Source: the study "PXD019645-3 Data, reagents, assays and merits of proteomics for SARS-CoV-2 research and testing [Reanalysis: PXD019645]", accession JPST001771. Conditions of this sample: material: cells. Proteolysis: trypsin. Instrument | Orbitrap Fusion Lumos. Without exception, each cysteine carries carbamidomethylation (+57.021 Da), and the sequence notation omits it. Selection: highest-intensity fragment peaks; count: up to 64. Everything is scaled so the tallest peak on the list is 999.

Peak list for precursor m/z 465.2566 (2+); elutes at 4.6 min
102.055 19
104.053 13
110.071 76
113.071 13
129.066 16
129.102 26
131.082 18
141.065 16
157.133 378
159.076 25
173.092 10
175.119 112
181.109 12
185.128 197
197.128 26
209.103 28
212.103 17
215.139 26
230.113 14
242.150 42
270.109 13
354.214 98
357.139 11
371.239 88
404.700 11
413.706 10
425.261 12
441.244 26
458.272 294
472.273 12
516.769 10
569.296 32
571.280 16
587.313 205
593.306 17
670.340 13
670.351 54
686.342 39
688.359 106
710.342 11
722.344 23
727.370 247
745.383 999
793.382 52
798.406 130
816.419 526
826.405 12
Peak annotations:
y_1	175.119
y_3	371.239
y_4	458.272
y_5	587.313
y_6	688.359
y_7	745.383
y_8	816.419
b_2	185.128
b_3	242.150
y_3-NH3	354.214
y_4-NH3	441.244
y_6-H2O	670.351
y_7-H2O	727.370
y_8-H2O	798.406
a_2	157.133
int. AG	129.066
int. GT-CO	131.082
int. GT-H2O	141.065
int. GT	159.076
int. PV	197.128
int. AGT-H2O	212.103
int. AGT	230.113
imm(E)	102.055
Peptide call: LAGTESPVR
Confidence: high, 99%
Elemental formula: C39H68N12O14
Theoretical neutral mass: 928.4978 Da
Precursor mass error: +0.9 ppm
Matched intensity: 88%
Cleavages seen: 7 of 8
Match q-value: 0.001
Neutral mass: 928.499 Da
Residues whose order the peaks leave open: P7-V8